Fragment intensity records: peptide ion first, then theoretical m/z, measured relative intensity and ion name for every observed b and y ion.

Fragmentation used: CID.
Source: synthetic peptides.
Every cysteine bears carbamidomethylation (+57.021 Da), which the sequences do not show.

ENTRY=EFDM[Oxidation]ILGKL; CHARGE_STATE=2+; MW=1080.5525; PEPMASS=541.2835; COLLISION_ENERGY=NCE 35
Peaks
• 260.1969:13 <y2>
• 277.1183:1 <b2>
• 317.2183:98 <y3>
• 392.1452:19 <b3>
• 430.3024:52 <y4>
• 475.7362:100 <b8 2+>
• 476.7622:40 <y8 2+>
• 652.2647:7 <b5>
• 690.4219:6 <y6>
• 765.3488:33 <b6>
• 805.4488:18 <y7>
• 822.3702:12 <b7>
• 950.4652:21 <b8>
• 952.5172:3 <y8>

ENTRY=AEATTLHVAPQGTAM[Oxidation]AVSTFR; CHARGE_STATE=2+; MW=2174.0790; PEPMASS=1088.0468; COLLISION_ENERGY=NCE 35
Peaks
• 510.2671:4 <y4>
• 587.3035:1 <b6>
• 680.3726:2 <y6>
• 724.3624:13 <b7>
• 794.8987:14 <y15 2+>
• 823.4308:30 <b8>
• 827.4080:2 <y7>
• 851.4407:2 <y16 2+>
• 876.9329:3 <b18 2+>
• 894.4680:32 <b9>
• 898.4451:2 <y8>
• 901.9645:2 <y17 2+>
• 952.4883:1 <y18 2+>
• 988.0069:10 <y19 2+>
• 999.4928:2 <y9>
• 1000.9910:2 <b20 2+>
• 1052.5282:2 <y20 2+>
• 1056.5143:100 <y10>
• 1119.5793:2 <b11>
• 1277.6484:1 <b13>
• 1281.6256:42 <y12>
• 1352.6627:43 <y13>
• 1451.7311:12 <y14>
• 1588.7900:7 <y15>
• 1665.8265:3 <b17>

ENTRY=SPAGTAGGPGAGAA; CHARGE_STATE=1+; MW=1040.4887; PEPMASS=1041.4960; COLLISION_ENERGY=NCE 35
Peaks
• 443.2249:87 <y6>
• 500.2463:28 <y7>
• 542.2569:4 <b7>
• 557.2678:43 <y8>
• 599.2784:20 <b8>
• 628.3049:30 <y9>
• 729.3526:11 <y10>
• 753.3526:9 <b10>
• 786.3741:48 <y11>
• 824.3897:100 <b11>
• 857.4112:52 <y12>
• 881.4112:28 <b12>
• 952.4483:89 <b13>
• 954.4639:31 <y13>

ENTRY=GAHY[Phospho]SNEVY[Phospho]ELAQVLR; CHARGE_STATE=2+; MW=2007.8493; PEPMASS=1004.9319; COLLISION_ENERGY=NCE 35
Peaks
• 288.2030:2 <y2>
• 387.2714:15 <y3>
• 469.6738:4 <b8 2+>
• 509.1544:29 <b4>
• 515.3300:35 <y4>
• 536.2654:2 <y8 2+>
• 585.7996:3 <y9 2+>
• 586.3671:41 <y5>
• 596.1865:16 <b5>
• 650.3209:2 <y10 2+>
• 655.7100:2 <b10 2+>
• 699.4512:31 <y6>
• 707.3423:2 <y11 2+>
• 710.2294:17 <b6>
• 747.7706:5 <b12 2+>
• 828.4938:30 <y7>
• 839.2720:36 <b7>
• 861.3340:21 <b14 2+>
• 872.3732:7 <y13 2+>
• 917.8761:5 <b15 2+>
• 938.3404:50 <b8>
• 940.9026:100 <y14 2+>
• 976.4212:46 <y15 2+>
• 1071.5234:61 <y8>
• 1170.5918:50 <y9>
• 1181.3700:16 <b9>
• 1299.6344:3 <y10>
• 1310.4126:19 <b10>
• 1413.6774:27 <y11>
• 1423.4967:29 <b11>
• 1494.5338:31 <b12>
• 1500.7094:57 <y12>
• 1622.5924:19 <b13>
• 1721.6608:20 <b14>
• 1743.7390:22 <y13>
• 1834.7449:17 <b15>

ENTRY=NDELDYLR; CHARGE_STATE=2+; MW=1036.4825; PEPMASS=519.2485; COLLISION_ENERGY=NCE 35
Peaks
• 175.1190:10 <y1>
• 230.0771:50 <b2>
• 288.2030:19 <y2>
• 340.1923:1 <y5 2+>
• 359.1198:50 <b3>
• 404.7136:4 <y6 2+>
• 451.2664:33 <y3>
• 462.2271:9 <y7 2+>
• 472.2038:36 <b4>
• 566.2933:97 <y4>
• 587.2308:16 <b5>
• 679.3774:100 <y5>
• 750.2941:5 <b6>
• 808.4199:88 <y6>
• 863.3781:10 <b7>
• 923.4469:8 <y7>